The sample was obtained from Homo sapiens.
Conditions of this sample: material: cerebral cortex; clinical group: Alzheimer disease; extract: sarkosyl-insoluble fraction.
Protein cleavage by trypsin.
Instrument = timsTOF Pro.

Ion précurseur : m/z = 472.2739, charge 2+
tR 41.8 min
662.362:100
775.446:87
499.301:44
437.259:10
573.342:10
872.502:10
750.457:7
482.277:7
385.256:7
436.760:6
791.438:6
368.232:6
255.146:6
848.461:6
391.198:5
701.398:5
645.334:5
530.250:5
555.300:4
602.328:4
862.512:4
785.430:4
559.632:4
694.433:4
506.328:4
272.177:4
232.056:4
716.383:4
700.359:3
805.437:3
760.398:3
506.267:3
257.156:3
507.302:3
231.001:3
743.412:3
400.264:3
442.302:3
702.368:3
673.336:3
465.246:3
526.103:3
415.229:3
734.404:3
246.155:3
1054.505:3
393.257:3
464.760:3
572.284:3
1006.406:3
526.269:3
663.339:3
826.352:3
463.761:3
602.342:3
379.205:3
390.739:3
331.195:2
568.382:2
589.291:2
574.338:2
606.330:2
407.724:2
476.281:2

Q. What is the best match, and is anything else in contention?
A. APLYNLPR (prob. 99%)

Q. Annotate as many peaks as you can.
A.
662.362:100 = y5
775.446:87 = y6
499.301:44 = y4
437.259:10 = unknown
573.342:10 = unknown
872.502:10 = y7
750.457:7 = unknown
482.277:7 = y4-NH3
385.256:7 = y3
436.760:6 = y7²⁺
791.438:6 = unknown
368.232:6 = y3-NH3
255.146:6 = y2-NH3
848.461:6 = unknown
391.198:5 = internal-LYN
701.398:5 = unknown
645.334:5 = y5-NH3
530.250:5 = unknown
555.300:4 = unknown
602.328:4 = unknown
862.512:4 = unknown
785.430:4 = unknown
559.632:4 = unknown
694.433:4 = unknown
506.328:4 = unknown
272.177:4 = y2
232.056:4 = unknown
716.383:4 = unknown
700.359:3 = unknown
805.437:3 = unknown
760.398:3 = unknown
506.267:3 = unknown
257.156:3 = unknown
507.302:3 = unknown
231.001:3 = unknown
743.412:3 = unknown
400.264:3 = unknown
442.302:3 = unknown
702.368:3 = unknown
673.336:3 = unknown
465.246:3 = unknown
526.103:3 = unknown
415.229:3 = unknown
734.404:3 = unknown
246.155:3 = unknown
1054.505:3 = unknown
393.257:3 = unknown
464.760:3 = unknown
572.284:3 = unknown
1006.406:3 = unknown
526.269:3 = unknown
663.339:3 = unknown
826.352:3 = unknown
463.761:3 = p-NH3²⁺
602.342:3 = unknown
379.205:3 = unknown
390.739:3 = unknown
331.195:2 = unknown
568.382:2 = unknown
589.291:2 = unknown
574.338:2 = unknown
606.330:2 = unknown
407.724:2 = unknown
476.281:2 = unknown